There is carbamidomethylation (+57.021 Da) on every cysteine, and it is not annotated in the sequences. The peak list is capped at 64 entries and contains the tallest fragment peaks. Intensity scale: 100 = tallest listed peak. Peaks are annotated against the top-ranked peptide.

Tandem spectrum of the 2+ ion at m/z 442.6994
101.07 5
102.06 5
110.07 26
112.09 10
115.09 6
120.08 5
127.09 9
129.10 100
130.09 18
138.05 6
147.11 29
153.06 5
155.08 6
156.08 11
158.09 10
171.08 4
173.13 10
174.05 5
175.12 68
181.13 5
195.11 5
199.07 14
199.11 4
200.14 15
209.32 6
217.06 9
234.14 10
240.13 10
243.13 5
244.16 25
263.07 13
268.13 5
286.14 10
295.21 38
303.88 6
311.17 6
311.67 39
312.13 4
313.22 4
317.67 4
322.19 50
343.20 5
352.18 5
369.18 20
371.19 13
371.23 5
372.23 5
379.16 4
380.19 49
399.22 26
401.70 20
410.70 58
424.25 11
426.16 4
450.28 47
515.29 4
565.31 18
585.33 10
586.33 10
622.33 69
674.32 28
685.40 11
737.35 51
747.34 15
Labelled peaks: 175.12 (y1+) | 322.19 (y2+) | 450.28 (y3+) | 565.31 (y4+) | 622.33 (y5+) | 311.67 (y5++) | 737.35 (y6+) | 369.18 (y6++) | 263.07 (b2+) | 158.09 (y1-NH3+) | 199.07 (b2-CH4SO+) | 410.70 (precursor-CH4SO++) | 112.09 (Imm-R-NH3) | 120.08 (Imm-F)
Match: M(ox)N(deam)GDKFR [99%]
PTMs: oxidation on M1 and deamidation on N2
Cleavages seen: 6 of 6
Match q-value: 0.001
Stretches of unproven order: none

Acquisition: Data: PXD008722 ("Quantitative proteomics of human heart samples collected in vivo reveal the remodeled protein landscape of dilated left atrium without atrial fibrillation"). Sampled organism(s): Homo sapiens. Experimental condition: material: right atrium biopsy; clinical group: mitral valve regurgitation; fraction: 12. The proteins had been digested by trypsin. Mass spectrometer Q Exactive, fragmentation HCD.